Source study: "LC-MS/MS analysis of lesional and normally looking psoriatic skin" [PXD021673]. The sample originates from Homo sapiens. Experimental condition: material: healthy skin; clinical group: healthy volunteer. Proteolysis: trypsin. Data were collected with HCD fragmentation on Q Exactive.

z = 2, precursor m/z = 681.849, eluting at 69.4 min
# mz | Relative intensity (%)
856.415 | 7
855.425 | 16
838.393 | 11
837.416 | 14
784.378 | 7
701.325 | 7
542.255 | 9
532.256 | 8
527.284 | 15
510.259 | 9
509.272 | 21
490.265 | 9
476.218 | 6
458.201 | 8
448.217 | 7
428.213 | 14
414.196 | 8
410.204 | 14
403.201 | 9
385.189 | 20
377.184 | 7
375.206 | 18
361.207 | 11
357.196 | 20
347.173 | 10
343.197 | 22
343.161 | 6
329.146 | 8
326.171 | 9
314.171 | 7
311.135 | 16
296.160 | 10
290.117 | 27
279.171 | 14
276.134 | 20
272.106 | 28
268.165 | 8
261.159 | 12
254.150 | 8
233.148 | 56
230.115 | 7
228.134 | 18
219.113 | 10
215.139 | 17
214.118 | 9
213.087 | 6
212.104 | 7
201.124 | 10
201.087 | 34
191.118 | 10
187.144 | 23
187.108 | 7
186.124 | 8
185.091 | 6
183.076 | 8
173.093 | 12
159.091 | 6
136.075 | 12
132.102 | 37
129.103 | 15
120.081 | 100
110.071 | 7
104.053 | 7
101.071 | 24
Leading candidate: EAINVEQAFQTI 99%
PTMs: none
Formula: C60H95N15O21
Theoretical neutral mass: 1361.6827 Da
Explained intensity: 65%
Neutral mass: 1361.683 Da
Peptide ends: one end was not made by the enzyme
Interpreted peaks: 101.071 is immonium Q; 120.081 is immonium F; 132.102 is y1; 173.093 is a2; 183.076 is b2-H2O; 186.124 is internal NV-CO; 191.118 is internal AF-CO; 201.087 is b2; 212.104 is internal QT-H2O; 214.118 is internal NV; 215.139 is y2-H2O; 219.113 is internal AF; 228.134 is internal IN; 230.115 is internal QT; 233.148 is y2; 276.134 is internal FQ; 296.160 is b3-H2O; 311.135 is internal EQA-H2O; 314.171 is b3; 329.146 is internal EQA; 343.161 is internal NVE; 343.197 is y3-H2O; 347.173 is internal QAF; 361.207 is y3; 377.184 is internal FQT; 410.204 is b4-H2O; 428.213 is b4; 448.217 is internal AFQT; 490.265 is y4-H2O; 509.272 is b5-H2O; 510.259 is b5-NH3; 527.284 is b5; 784.378 is b7; 837.416 is b8-H2O; 838.393 is b8-NH3; 855.425 is b8